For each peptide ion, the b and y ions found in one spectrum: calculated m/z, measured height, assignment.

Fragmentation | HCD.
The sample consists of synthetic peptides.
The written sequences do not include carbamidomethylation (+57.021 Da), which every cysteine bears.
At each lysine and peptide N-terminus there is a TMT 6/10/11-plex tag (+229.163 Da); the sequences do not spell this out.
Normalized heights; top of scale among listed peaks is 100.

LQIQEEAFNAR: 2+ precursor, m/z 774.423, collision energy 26
{175.119, 43} [y1];
{246.156, 9} [y2];
{343.254, 77} [b1];
{360.199, 8} [y3];
{471.313, 67} [b2];
{507.267, 9} [y4];
{578.305, 65} [y5];
{584.397, 48} [b3];
{707.347, 45} [y6];
{712.456, 32} [b4];
{836.390, 25} [y7];
{841.498, 44} [b5];
{964.448, 50} [y8];
{970.541, 72} [b6];
{1041.578, 51} [b7];
{1077.532, 55} [y9];
{1188.646, 27} [b8];
{1205.591, 100} [y10];
{1302.689, 20} [b9];
{1373.726, 27} [b10]

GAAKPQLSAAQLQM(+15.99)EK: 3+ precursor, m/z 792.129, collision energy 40
{287.192, 14} [b1];
{358.229, 25} [b2];
{376.276, 67} [y1];
{393.766, 58} [b4^2+];
{429.266, 32} [b3];
{442.292, 3} [b5^2+];
{505.318, 48} [y2];
{506.321, 88} [b6^2+];
{562.863, 58} [b7^2+];
{606.379, 100} [b8^2+];
{641.898, 89} [b9^2+];
{652.354, 12} [y3];
{677.416, 89} [b10^2+];
{741.446, 95} [b11^2+];
{780.412, 8} [y4];
{786.524, 56} [b4];
{797.988, 25} [b12^2+];
{862.017, 16} [b13^2+];
{893.496, 6} [y5];
{1011.635, 16} [b6];
{1021.555, 3} [y6];
{1124.719, 12} [b7];
{1211.751, 9} [b8];
{1250.661, 3} [y9];
{1282.788, 12} [b9];
{1353.825, 11} [b10];
{1481.884, 8} [b11];
{1594.968, 3} [b12]

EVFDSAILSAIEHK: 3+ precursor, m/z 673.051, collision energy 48
{257.171, 29} [y2^2+];
{321.692, 2} [y3^2+];
{359.213, 56} [b1];
{376.276, 100} [y1];
{378.234, 1} [y4^2+];
{458.281, 56} [b2];
{513.335, 57} [y2];
{605.350, 26} [b3];
{642.377, 20} [y3];
{720.377, 88} [b4];
{755.461, 7} [y4];
{807.409, 71} [b5];
{826.498, 4} [y5];
{878.446, 69} [b6];
{913.530, 5} [y6];
{991.530, 14} [b7];
{1026.615, 2} [y7];
{1104.614, 2} [b8]